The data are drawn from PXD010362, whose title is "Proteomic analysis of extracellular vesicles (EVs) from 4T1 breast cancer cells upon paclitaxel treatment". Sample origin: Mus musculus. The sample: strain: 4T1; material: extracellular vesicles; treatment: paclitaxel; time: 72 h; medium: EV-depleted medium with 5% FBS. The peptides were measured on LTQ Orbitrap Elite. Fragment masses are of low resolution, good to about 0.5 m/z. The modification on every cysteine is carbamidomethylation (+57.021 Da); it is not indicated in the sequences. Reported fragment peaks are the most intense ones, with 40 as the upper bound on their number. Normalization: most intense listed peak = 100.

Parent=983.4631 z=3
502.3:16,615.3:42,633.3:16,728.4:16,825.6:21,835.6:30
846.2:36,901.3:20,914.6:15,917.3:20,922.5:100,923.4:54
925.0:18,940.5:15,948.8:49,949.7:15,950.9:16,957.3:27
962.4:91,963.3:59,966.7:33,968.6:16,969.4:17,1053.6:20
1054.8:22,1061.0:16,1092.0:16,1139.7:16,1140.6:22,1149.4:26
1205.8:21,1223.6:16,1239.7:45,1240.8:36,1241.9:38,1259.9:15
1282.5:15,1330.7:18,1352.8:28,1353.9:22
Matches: no reliable match
Observed mass: 2947.367 Da